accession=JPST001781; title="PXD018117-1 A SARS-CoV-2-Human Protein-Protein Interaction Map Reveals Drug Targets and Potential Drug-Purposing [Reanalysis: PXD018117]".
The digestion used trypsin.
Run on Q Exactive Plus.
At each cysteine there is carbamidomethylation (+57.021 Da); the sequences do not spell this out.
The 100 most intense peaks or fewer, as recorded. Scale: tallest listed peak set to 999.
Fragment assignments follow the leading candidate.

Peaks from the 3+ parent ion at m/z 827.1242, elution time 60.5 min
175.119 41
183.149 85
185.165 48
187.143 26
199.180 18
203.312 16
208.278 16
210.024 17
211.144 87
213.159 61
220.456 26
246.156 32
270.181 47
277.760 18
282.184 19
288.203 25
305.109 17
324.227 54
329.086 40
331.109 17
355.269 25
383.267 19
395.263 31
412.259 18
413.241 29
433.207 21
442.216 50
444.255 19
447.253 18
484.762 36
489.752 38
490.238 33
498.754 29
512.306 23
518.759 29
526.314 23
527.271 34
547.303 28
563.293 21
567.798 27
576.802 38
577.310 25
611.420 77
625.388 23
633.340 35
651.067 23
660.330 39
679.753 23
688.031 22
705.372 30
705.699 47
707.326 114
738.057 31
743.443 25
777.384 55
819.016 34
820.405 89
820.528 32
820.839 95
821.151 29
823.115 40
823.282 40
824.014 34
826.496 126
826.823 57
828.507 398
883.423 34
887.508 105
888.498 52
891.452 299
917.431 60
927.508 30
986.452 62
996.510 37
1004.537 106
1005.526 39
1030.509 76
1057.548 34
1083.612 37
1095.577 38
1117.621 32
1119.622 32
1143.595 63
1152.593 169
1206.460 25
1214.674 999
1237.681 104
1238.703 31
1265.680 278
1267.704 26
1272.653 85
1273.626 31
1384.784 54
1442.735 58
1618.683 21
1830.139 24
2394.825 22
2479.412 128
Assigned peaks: 1214.67 [y10] | 891.45 [y7] | 1265.68 [b12] | 1152.59 [b11] | 707.33 [y5] | 1004.54 [y8] | 1237.68 [a12] | 211.14 [internal LP] | 183.15 [internal LP-CO] | 213.16 [internal LV] | 324.23 [internal LPL] | 1384.78 [y12] | 442.22 [b8(2+)] | 185.17 [internal LV-CO] | 270.18 [internal LVG] | 175.12 [y1] | 1095.58 [b10] | 576.80 [b11(2+)] | 489.75 [b9-H2O(2+)] | 996.51 [b9] | 633.34 [b12(2+)] | 883.42 [b8] | 1117.62 [y9] | 395.26 [internal PLIA] | 498.75 [b9(2+)] | 547.30 [y4] | 567.80 [b11-H2O(2+)] | 288.20 [y2] | 433.21 [b8-H2O(2+)] | 383.27 [internal LVGL]
What it could be: {"LEGRDPNTLVGLPLIALCQMLR": 0.99}
Theoretical neutral mass: 2478.3451 Da; Precursor mass error: +2.3 ppm; Backbone bonds with an ion: 12 of 21; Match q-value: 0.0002; Stretches of unproven order: L1-T8, A16-L17, Q19-M20